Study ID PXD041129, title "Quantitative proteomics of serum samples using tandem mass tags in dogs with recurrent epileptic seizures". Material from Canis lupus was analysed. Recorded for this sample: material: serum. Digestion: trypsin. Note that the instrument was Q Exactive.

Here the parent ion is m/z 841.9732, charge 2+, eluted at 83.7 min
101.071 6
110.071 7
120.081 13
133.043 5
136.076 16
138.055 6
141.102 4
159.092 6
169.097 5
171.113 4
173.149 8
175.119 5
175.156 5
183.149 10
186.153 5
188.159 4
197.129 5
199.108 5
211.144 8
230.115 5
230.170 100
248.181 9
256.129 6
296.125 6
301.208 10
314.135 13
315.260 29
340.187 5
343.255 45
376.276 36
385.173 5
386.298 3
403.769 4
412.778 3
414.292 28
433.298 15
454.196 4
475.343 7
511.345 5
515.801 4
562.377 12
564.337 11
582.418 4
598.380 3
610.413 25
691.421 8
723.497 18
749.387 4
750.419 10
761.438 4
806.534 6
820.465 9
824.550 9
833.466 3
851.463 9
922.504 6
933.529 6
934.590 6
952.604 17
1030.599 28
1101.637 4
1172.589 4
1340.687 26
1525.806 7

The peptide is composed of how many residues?
Number of residues: 11.

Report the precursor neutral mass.
By the relation M = (m/z − 1.00728) × 2, M is 1681.932 Da.

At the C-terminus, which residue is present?
The residue is lysine (K).

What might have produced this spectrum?
(tmt)-LPASYATWMGK(tmt) - firm

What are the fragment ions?
136.076: Y immonium; 159.092: W immonium; 230.170: intact tag; 256.129: internal PAS; 315.260: a1; 343.255: b1; 376.276: y1; 433.298: y2; 511.345: b3; 564.337: y3; 598.380: b4; 750.419: y4; 761.438: b5; 833.466: precursor-NH3++; 851.463: y5; 922.504: y6; 933.529: b7; 1172.589: y8; 1340.687: y10